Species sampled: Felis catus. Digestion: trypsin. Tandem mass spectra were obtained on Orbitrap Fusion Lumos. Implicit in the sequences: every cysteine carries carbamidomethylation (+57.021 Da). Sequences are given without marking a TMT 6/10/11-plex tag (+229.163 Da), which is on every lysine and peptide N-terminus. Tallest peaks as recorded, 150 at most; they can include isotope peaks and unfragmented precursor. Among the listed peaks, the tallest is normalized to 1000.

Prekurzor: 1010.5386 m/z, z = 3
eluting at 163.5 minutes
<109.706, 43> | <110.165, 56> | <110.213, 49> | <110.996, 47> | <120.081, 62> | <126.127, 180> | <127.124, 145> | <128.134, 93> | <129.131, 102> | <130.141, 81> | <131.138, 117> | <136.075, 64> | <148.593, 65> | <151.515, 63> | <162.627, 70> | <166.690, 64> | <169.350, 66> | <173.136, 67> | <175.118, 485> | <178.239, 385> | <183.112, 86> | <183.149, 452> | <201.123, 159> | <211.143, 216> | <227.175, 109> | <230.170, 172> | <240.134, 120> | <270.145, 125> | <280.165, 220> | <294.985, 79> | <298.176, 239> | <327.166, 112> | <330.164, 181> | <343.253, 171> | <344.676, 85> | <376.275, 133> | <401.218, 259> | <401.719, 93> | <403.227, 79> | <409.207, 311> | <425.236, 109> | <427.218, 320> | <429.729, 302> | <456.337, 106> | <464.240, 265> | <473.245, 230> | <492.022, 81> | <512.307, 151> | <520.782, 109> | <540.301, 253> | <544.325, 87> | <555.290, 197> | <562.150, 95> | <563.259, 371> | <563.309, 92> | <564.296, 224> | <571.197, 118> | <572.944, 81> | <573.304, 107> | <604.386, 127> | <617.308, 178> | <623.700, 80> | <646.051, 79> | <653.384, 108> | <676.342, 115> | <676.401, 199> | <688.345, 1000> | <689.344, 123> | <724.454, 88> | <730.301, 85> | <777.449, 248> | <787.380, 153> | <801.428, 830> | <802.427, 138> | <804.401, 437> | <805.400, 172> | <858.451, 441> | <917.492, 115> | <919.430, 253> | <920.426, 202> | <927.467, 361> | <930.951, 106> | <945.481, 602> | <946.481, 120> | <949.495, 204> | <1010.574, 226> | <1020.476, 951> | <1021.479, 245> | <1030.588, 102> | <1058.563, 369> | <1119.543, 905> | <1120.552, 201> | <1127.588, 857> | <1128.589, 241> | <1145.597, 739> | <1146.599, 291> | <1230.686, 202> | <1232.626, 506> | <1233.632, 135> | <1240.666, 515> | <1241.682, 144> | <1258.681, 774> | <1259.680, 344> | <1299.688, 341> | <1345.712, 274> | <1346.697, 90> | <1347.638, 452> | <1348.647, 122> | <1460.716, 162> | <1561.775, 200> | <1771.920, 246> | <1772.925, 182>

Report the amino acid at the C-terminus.
Arginine, written R.

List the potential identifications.
GEGSGALGSLSLPLSELLVTDQLCLDR
Conf.: 0.99

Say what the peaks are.
126.127	reporter
127.124	reporter
128.134	reporter
129.131	reporter
130.141	reporter
131.138	reporter
175.118	y1
183.112	SL-H2O internal
183.149	LP-CO internal
201.123	SL internal
211.143	LP internal
227.175	LL internal
230.170	intact tag
280.165	SLP-H2O internal
298.176	SLP internal
330.164	y5-NH3++
403.227	y3
427.218	PLSE internal
540.301	PLSEL internal
563.259	y4
617.308	b5
653.384	PLSELL internal
676.342	y5
688.345	b6
689.344	b6 isotope
787.380	y6-NH3
801.428	b7
802.427	b7 isotope
804.401	y6
805.400	y6 isotope
858.451	b8
917.492	a9
919.430	y7
920.426	y7 isotope
927.467	b9-H2O
945.481	b9
946.481	b9 isotope
1020.476	y8
1021.479	y8 isotope
1058.563	b10
1119.543	y9
1120.552	y9 isotope
1127.588	b11-H2O
1128.589	b11-H2O isotope
1145.597	b11
1146.599	b11 isotope
1230.686	a12
1232.626	y10
1233.632	y10 isotope
1240.666	b12-H2O
1258.681	b12
1259.680	b12 isotope
1345.712	y11
1561.775	y13
1771.920	y15
1772.925	y15 isotope

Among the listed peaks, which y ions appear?
y1, y3, y4, y5, y6, y7, y8, y9, y10, y11, y13 and y15.